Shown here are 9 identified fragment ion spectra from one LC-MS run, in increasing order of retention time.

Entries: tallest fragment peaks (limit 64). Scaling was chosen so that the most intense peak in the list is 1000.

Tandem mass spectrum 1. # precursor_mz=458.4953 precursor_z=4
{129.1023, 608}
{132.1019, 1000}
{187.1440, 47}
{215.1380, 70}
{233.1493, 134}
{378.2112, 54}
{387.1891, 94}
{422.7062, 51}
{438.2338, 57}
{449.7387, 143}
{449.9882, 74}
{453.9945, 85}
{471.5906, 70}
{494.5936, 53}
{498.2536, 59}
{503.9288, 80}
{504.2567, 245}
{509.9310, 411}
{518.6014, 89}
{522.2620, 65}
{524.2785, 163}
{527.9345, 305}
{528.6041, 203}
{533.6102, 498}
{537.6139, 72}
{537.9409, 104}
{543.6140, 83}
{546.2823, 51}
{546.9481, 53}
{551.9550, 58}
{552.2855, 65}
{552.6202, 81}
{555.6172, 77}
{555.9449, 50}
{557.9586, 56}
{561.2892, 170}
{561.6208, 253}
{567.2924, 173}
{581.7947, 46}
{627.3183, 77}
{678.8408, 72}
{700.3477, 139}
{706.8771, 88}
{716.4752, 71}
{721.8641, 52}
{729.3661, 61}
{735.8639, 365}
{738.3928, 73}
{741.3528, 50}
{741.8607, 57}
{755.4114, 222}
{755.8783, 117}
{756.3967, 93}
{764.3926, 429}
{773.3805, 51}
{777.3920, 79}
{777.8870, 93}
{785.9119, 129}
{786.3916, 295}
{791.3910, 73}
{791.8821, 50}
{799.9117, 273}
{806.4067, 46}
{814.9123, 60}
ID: KNQIRDARKAC(+57.02)ADATL
Probability: 0.90
Could also be: none close
Cleavages seen: 5 of 15; From protein: Guanine nucleotide-binding protein G(I)/G(S)/G(T) subunit beta-1 (GNB1, P62873)
Fragment annotation: 132.1019 y1; 215.1380 y2-H2O; 233.1493 y2; 378.2112 b6²⁺; 453.9945 prec-H2O⁴⁺; 471.5906 b12³⁺; 509.9310 b13³⁺; 533.6102 b14³⁺; 567.2924 b15³⁺; 706.8771 b12²⁺; 738.3928 b6-NH3; 755.4114 b6; 755.8783 b13-NH3²⁺; 764.3926 b13²⁺; 785.9119 y14-H2O²⁺; 791.3910 b14-NH3²⁺; 799.9117 b14²⁺

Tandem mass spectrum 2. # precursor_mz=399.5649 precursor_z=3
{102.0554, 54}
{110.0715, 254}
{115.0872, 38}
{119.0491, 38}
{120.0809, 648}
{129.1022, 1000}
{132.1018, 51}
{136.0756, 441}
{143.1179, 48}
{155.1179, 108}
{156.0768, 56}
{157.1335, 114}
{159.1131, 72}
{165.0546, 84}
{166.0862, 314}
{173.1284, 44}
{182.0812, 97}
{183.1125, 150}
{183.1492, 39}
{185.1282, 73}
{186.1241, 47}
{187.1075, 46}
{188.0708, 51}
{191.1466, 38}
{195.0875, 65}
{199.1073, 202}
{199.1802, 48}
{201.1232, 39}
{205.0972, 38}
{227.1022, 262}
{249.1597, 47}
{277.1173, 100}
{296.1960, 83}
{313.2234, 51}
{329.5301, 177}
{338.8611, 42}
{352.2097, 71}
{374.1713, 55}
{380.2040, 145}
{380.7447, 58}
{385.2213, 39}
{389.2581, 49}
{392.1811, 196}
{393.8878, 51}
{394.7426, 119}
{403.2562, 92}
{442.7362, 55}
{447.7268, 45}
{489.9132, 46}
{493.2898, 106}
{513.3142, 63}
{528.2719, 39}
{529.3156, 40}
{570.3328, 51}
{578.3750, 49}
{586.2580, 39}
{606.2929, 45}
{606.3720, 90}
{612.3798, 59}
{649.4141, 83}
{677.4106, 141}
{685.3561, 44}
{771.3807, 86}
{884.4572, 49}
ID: KALIGKGHPEF
Probability: 0.99
Could also be: none close
Cleavages seen: 5 of 10; From protein: Ubiquitin carboxyl-terminal hydrolase 5 (USP5, P45974)
Fragment annotation: 102.0554 Imm-E; 110.0715 Imm-H; 120.0809 Imm-F; 166.0862 y1; 183.1125 b2-NH3; 277.1173 y2-H2O; 296.1960 b3-NH3; 313.2234 b3; 374.1713 y3-H2O; 380.2040 internal GKGH; 392.1811 y3; 393.8878 prec-NH3³⁺; 394.7426 b8-NH3²⁺; 403.2562 b8²⁺; 442.7362 y8²⁺; 586.2580 y5; 771.3807 y7; 884.4572 y8

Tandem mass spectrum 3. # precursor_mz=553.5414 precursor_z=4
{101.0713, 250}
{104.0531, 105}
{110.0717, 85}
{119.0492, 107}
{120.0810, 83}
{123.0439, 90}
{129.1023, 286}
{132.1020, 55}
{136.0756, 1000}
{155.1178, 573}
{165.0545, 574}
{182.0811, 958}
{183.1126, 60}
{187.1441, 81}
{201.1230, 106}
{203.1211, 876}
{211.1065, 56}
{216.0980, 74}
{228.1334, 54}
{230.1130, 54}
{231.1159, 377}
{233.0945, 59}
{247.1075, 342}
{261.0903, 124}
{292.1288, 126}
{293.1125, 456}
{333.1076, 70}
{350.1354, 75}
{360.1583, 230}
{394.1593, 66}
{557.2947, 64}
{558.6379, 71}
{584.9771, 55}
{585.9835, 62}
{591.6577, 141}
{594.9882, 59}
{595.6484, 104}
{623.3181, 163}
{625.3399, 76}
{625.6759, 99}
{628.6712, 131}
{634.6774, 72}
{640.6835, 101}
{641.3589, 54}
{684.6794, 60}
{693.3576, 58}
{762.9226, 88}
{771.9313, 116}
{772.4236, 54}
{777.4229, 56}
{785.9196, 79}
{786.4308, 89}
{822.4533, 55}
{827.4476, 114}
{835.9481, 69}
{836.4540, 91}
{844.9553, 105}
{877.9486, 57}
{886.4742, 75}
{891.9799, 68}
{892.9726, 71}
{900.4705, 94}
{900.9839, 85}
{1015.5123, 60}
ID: VMEVTNKTRADVKGGTLTQY
Probability: 0.90
Could also be: none close
Cleavages seen: 7 of 19; From protein: UTP--glucose-1-phosphate uridylyltransferase (UGP2, Q16851)
Fragment annotation: 101.0713 Imm-Q; 104.0531 Imm-M; 136.0756 Imm-Y; 182.0811 y1; 183.1126 internal VT-H2O; 201.1230 internal VT; 203.1211 a2; 216.0980 internal TN; 230.1130 internal TQ; 231.1159 b2; 233.0945 internal ME-CO; 261.0903 internal ME; 292.1288 y2-H2O; 293.1125 y2-NH3; 360.1583 b3; 394.1593 y3-NH3; 557.2947 b10-NH3²⁺; 584.9771 y16³⁺; 623.3181 b11²⁺; 634.6774 b18³⁺; 891.9799 b17-H2O²⁺; 900.9839 b17²⁺

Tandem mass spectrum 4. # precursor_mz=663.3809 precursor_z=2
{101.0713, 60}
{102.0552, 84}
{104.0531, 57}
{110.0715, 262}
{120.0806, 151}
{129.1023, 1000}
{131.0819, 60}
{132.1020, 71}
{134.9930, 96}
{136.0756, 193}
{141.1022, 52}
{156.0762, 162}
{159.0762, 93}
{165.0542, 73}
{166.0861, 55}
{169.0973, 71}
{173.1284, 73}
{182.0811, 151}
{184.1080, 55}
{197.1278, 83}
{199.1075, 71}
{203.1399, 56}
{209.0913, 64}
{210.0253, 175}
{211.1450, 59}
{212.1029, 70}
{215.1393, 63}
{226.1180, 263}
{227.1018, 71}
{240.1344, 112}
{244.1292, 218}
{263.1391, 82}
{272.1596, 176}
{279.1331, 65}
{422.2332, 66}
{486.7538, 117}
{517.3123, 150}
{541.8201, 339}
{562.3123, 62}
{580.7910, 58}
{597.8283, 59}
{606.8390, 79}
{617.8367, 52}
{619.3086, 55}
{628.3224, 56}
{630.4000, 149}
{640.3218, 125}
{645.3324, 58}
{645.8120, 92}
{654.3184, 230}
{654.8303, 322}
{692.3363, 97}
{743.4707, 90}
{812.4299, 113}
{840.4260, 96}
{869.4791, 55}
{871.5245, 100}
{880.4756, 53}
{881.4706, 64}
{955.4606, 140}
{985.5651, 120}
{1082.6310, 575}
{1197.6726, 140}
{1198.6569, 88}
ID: KDPNQLIRASAL
Probability: 0.99
Could also be: none close
Cleavages seen: 9 of 11
Fragment annotation: 101.0713 Imm-Q; 132.1020 y1; 203.1399 y2; 226.1180 b2-H2O; 227.1018 b2-NH3; 244.1292 b2; 272.1596 y3-H2O; 517.3123 y5; 541.8201 y10²⁺; 562.3123 b10²⁺; 597.8283 b11²⁺; 630.4000 y6; 743.4707 y7; 871.5245 y8; 985.5651 y9; 1082.6310 y10; 1197.6726 y11

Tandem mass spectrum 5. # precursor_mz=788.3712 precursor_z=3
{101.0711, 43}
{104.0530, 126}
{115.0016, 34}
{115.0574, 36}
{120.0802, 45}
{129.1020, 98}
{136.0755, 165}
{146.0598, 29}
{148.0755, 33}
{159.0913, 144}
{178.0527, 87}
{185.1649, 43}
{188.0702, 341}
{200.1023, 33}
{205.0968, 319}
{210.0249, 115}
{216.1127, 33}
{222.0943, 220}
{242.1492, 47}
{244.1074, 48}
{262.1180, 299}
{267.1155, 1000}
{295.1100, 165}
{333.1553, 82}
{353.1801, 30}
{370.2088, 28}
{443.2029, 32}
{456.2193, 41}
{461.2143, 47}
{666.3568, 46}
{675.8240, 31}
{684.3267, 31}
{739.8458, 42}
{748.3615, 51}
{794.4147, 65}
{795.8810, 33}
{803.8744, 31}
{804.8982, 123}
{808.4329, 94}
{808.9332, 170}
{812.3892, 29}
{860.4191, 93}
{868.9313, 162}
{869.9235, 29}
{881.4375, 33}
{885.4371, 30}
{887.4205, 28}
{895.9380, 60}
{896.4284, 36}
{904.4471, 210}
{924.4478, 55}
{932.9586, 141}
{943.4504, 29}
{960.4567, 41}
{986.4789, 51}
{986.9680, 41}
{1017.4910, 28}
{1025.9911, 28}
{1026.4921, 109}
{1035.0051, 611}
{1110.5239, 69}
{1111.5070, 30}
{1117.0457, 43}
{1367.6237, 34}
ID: MYPSDRPLQSNDKEQLQAGW
Probability: 0.90
Could also be: none close
Cleavages seen: 7 of 19; From protein: Rabphilin-3A (RPH3A, Q9Y2J0)
Fragment annotation: 101.0711 Imm-Q; 104.0530 Imm-M; 136.0755 Imm-Y; 159.0913 Imm-W; 200.1023 internal QA; 205.0968 y1; 242.1492 internal LQ; 244.1074 y2-H2O; 262.1180 y2; 267.1155 a2; 295.1100 b2; 333.1553 y3; 370.2088 internal QLQ; 443.2029 y4-H2O; 456.2193 internal PSDR; 461.2143 y4; 666.3568 internal PSDRPL; 960.4567 b8; 986.4789 y17²⁺; 1025.9911 y18-H2O²⁺; 1026.4921 y18-NH3²⁺; 1035.0051 y18²⁺

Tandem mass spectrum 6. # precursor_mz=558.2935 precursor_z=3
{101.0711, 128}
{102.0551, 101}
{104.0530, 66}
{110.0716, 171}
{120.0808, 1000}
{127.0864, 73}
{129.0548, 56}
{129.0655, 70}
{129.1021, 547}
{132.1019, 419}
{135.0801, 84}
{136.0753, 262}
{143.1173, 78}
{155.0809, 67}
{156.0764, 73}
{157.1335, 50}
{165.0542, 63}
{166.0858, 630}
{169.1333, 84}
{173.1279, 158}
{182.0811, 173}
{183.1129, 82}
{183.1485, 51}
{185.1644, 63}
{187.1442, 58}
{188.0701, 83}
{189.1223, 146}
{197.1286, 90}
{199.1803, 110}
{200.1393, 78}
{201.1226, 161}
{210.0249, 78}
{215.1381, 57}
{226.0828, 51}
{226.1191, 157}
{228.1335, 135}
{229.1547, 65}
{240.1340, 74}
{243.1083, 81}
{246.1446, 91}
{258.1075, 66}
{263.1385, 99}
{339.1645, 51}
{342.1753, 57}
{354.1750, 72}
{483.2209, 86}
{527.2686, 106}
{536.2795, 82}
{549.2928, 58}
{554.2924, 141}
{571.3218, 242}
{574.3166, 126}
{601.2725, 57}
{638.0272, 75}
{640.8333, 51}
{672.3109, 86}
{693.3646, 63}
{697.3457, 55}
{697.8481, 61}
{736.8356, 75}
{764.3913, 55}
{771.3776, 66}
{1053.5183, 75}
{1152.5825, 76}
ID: KQLSNPQQEVQNIF
Probability: 0.90
Could also be: none close
Cleavages seen: 6 of 13; From protein: AP-2 complex subunit alpha-2 (AP2A2, O94973)
Fragment annotation: 101.0711 Imm-Q; 102.0551 Imm-E; 120.0808 b2-H2O²⁺; 166.0858 y1; 240.1340 b2-NH3; 342.1753 internal VQN; 354.1750 internal PQQ; 483.2209 internal PQQE; 527.2686 b9²⁺; 554.2924 b5-NH3; 571.3218 b5; 640.8333 b11²⁺; 697.8481 b12²⁺; 1053.5183 b9; 1152.5825 b10

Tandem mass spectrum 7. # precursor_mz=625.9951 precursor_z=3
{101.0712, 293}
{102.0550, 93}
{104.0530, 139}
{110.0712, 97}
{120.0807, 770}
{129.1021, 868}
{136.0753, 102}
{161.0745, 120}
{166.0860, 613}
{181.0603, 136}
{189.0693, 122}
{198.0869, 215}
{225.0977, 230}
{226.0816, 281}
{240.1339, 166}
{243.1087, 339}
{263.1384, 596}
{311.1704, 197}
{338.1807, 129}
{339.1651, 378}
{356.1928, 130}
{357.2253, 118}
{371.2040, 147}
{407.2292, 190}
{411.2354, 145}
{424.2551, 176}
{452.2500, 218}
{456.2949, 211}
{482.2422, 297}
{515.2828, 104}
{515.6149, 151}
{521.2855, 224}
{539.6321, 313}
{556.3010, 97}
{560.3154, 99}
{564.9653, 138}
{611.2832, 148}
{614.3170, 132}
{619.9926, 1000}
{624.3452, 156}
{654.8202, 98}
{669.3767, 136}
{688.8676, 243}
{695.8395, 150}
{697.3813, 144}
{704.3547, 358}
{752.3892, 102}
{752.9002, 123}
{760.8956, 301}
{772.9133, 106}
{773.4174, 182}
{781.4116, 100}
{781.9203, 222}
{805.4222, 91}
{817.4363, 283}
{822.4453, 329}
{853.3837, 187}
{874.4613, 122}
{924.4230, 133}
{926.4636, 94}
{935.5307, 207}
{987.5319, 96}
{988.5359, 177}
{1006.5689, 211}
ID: QNLIVRDIANQEKGMF
Probability: 0.99
Could also be: none close
Cleavages seen: 10 of 15; From protein: Rho guanine nucleotide exchange factor 2 (ARHGEF2, Q92974)
Fragment annotation: 101.0712 a1; 102.0550 Imm-E; 104.0530 Imm-M; 120.0807 Imm-F; 161.0745 internal GM-CO; 166.0860 y1; 189.0693 internal GM; 225.0977 b2-H2O; 226.0816 b2-NH3; 243.1087 b2; 338.1807 b3-H2O; 339.1651 b3-NH3; 356.1928 b3; 371.2040 internal VRD; 411.2354 b7-H2O²⁺; 452.2500 b4-NH3; 482.2422 y4; 560.3154 b10-H2O²⁺; 611.2832 y5; 619.9926 prec-H2O³⁺; 624.3452 b11-H2O²⁺; 654.8202 y11²⁺; 688.8676 b12-H2O²⁺; 695.8395 y12-NH3²⁺; 704.3547 y12²⁺; 752.3892 y13-NH3²⁺; 760.8956 y13²⁺; 781.9203 b14-NH3²⁺; 817.4363 y14²⁺; 822.4453 b7-NH3; 853.3837 y7; 874.4613 y15²⁺; 924.4230 y8; 935.5307 b8-NH3; 1006.5689 b9-NH3

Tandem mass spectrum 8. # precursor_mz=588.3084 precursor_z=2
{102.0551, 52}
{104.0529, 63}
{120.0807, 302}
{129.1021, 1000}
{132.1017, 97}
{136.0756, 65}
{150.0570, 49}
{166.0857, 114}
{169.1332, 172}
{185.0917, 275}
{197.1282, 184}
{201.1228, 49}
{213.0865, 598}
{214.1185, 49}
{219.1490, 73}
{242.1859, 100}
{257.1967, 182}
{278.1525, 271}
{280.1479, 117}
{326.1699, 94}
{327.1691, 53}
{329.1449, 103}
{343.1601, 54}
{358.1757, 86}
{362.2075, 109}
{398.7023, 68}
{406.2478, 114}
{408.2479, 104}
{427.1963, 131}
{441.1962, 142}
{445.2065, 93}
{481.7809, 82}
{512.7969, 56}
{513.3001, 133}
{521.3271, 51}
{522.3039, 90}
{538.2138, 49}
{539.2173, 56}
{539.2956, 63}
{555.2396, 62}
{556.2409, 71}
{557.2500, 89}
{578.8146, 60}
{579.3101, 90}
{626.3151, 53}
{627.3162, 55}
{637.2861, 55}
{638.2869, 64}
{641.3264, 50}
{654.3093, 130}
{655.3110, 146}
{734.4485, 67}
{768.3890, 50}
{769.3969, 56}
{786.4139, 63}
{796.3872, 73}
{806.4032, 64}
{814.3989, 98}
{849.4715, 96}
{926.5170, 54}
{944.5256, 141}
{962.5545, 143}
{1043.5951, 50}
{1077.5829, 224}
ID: QAGLPPYSPVF
Probability: 0.90
Could also be: none close
Cleavages seen: 3 of 10; From protein: Mitochondrial carrier homolog 1 (MTCH1, Q9NZJ7)
Fragment annotation: 120.0807 Imm-F; 136.0756 Imm-Y; 166.0857 y1; 362.2075 y3; 579.3101 prec-H2O²⁺; 786.4139 a8; 796.3872 b8-H2O; 806.4032 y7; 814.3989 b8

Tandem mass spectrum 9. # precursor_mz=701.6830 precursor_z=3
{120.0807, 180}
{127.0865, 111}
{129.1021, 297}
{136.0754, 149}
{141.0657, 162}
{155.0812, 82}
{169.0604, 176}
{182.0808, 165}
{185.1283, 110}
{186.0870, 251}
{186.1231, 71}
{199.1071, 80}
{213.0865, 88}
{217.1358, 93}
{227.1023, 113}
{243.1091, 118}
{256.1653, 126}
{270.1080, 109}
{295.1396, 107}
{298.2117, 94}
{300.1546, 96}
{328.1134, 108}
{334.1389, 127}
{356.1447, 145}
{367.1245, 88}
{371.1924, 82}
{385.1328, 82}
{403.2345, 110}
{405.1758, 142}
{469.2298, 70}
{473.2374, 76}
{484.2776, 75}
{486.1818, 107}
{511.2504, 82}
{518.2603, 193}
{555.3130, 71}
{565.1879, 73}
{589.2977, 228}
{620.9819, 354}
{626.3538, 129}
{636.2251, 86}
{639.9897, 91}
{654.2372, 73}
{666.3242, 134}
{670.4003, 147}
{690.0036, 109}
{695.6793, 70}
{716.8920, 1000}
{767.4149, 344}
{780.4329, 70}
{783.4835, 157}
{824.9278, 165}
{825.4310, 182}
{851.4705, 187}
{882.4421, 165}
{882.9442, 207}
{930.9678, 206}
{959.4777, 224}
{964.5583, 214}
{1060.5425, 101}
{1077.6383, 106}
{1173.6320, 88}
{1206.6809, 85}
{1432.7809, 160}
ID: ANGPDDTPEEILARIGSGKY
Probability: 0.99
Could also be: none close
Cleavages seen: 13 of 19; From protein: Ribosomal protein S6 kinase alpha-2 (RPS6KA2, Q15349)
Fragment annotation: 127.0865 internal GP-CO; 136.0754 Imm-Y; 155.0812 internal GP; 169.0604 b2-NH3; 182.0808 y1; 185.1283 internal LA; 186.0870 b2; 186.1231 internal GK; 199.1071 internal TP; 213.0865 internal PD; 227.1023 internal PE; 243.1091 b3; 270.1080 internal GPD; 298.2117 internal ILA; 328.1134 internal PDD; 356.1447 internal PEE; 385.1328 internal GPDD; 469.2298 internal PEEI; 511.2504 y5; 620.9819 y17³⁺; 639.9897 y18³⁺; 654.2372 b7-NH3; 695.6793 prec-H2O³⁺; 716.8920 y13²⁺; 767.4149 y14²⁺; 780.4329 y7; 824.9278 y15²⁺; 825.4310 y15²⁺ M+1; 851.4705 y8; 882.4421 y16²⁺; 882.9442 y16²⁺ M+1; 930.9678 y17²⁺; 959.4777 y18²⁺; 964.5583 y9; 1077.6383 y10; 1206.6809 y11; 1432.7809 y13

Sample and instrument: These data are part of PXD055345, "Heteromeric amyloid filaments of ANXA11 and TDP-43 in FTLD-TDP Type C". Organism: Homo sapiens. Digestion protease: chymotrypsin. The instrument in this experiment was Q Exactive Plus; ions were fragmented by HCD.